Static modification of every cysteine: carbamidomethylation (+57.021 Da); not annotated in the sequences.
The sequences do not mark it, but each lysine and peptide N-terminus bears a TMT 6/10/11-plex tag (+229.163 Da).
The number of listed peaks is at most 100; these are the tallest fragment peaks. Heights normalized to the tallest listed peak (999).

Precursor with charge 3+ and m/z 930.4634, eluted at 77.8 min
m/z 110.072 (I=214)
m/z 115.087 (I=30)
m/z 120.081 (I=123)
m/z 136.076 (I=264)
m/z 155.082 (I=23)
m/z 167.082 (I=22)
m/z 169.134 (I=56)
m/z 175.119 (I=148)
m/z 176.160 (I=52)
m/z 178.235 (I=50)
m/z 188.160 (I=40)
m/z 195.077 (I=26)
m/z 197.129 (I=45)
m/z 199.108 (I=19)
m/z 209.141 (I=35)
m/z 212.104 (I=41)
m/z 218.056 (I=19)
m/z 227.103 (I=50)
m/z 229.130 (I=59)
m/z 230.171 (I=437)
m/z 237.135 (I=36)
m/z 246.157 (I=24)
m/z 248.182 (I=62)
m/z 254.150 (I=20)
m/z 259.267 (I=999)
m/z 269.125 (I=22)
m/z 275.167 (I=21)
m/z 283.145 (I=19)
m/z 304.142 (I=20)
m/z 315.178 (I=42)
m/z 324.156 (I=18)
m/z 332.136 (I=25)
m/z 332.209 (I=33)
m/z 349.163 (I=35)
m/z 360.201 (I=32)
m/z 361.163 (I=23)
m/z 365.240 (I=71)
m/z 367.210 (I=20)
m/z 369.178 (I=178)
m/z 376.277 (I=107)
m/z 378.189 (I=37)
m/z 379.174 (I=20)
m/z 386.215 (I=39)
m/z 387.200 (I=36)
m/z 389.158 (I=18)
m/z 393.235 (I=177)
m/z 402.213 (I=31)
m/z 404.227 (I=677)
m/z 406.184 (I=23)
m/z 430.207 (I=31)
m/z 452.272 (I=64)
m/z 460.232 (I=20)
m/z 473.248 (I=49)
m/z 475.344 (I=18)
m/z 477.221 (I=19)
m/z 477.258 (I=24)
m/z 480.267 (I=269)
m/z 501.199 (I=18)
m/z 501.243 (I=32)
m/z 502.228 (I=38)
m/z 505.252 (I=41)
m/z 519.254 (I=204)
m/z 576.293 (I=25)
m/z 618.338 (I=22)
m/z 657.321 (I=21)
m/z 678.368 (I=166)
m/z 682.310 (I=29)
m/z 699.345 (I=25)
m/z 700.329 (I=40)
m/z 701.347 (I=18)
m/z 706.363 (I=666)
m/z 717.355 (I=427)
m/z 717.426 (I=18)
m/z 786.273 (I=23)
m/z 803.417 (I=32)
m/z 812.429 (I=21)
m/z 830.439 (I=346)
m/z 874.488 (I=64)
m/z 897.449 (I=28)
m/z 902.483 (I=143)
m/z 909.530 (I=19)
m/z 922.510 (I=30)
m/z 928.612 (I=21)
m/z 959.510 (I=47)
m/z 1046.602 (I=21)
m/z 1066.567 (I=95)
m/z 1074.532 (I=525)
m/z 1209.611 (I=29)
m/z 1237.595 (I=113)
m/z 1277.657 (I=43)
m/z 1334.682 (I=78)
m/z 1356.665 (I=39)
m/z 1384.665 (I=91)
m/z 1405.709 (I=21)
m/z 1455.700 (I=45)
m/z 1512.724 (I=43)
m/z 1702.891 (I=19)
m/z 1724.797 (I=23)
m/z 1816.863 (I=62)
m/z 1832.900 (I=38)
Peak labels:
- y1 +R, 175.119
- y2 +A, 246.157
- y4 +GT, 404.227
- y5 +N(deam), 519.254
- y7 +PT, 717.355
- y8 +L, 830.439
- y10 +HV, 1066.567
- y12 +PN, 1277.657
- y13 +G, 1334.682
- y14 +A, 1405.709
- b1 +Y, 393.235
- b2 +S, 480.267
- b4 +PE, 706.363
- b5 +P, 803.417
- b6 +V, 902.483
- b7 +G, 959.510
- b8 +D, 1074.532
- b9 +Y, 1237.595
- b10 +F, 1384.665
- b11 +A, 1455.700
- b12 +G, 1512.724
- y2-NH3, 229.130
- y4-H2O, 386.215
- y4-NH3, 387.200
- y5-H2O, 501.243
- y5-NH3, 502.228
- y7-H2O, 699.345
- y7-NH3, 700.329
- y8-H2O, 812.429
- a1, 365.240
- a2, 452.272
- a4, 678.368
- a6, 874.488
- a10, 1356.665
- internal GP, 155.082
- internal PV-CO, 169.134
- internal PV, 197.129
- internal PT, 199.108
- internal HV-CO, 209.141
- internal PN, 212.104
- internal PE, 227.103
- internal HV, 237.135
- internal PVG, 254.150
- internal GPN, 269.125
- internal PEP, 324.156
- internal PNH, 349.163
- internal PVGD, 369.178
- internal GPNH, 406.184
- H immonium, 110.072
- F immonium, 120.081
- Y immonium, 136.076
- intact tag, 230.171
What it could be:
1. YSPEPVGDYFAGPNHVLPTN(deam)GTAR [0.99]
Share of listed intensity explained: 73% | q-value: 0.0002 | Precursor neutral mass: 2788.368 Da | Residues the ladder does not order: P3-E4, P13-N14, H15-V16, P18-T19, G21-T22

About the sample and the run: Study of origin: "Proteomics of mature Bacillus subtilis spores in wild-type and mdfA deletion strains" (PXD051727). Organism(s): Bacillus subtilis PY79. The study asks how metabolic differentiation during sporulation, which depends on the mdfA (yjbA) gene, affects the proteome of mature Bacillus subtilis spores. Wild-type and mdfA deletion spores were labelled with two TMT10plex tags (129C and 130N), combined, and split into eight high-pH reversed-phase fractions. Experimental condition: strain: PY79; material: mature spores; extract: high pH reversed-phase peptide fraction; fraction: 3. The protease here was trypsin. These spectra were measured on Orbitrap Fusion.